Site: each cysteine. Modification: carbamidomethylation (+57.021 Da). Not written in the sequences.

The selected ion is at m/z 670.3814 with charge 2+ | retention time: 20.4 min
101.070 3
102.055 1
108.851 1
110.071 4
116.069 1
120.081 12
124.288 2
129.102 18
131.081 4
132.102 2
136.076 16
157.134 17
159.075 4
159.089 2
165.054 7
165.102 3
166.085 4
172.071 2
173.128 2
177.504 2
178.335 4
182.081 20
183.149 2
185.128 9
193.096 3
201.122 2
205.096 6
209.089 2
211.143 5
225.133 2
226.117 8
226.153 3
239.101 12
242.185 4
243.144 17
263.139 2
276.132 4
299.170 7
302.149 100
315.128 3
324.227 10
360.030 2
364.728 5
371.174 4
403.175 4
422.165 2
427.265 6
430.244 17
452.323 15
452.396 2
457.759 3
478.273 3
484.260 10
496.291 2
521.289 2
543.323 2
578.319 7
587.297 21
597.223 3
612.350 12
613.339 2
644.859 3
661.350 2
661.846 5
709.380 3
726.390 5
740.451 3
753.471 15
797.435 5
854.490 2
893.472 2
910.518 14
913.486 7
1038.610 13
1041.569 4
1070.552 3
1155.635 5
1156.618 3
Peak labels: 157.134: a2, 159.089: imm(W), 183.149: int. PL-CO, 185.128: b2, 205.096: y1, 211.143: int. PL, 226.153: int. KP, 242.185: int. LK, 243.144: int. NK, 299.170: b3, 302.149: y2, 324.227: int. PLL, 371.174: int. CPL, 403.175: int. NKC, 427.265: b4, 430.244: y3, 452.323: int. PLLK, 484.260: int. CPLL, 543.323: y4, 578.319: y9++, 587.297: b5, 753.471: y6, 797.435: b7, 910.518: b8, 913.486: y7, 1038.610: b9, 1155.635: y9
Candidate: AINKCPLLKPW
Certainty: almost certain, 99%
Competing matches: none in contention
Mods: only the fixed ones | Chemical formula: C63H102N16O14S | Calculated mass: 1338.7482 Da | Mass error: +0.0 ppm | Intensity explained: 59% | Bond coverage: 8 of 10 | Organism: Homo sapiens | Termini: one end was not made by the enzyme

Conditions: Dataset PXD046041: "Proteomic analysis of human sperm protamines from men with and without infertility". Sample from Homo sapiens. Sample details: material: sperm; extract: acid-extracted protamines, gel bands of protamine 1 and 2. Protease: chymotrypsin. Mass spectrometer used: Orbitrap Fusion Lumos.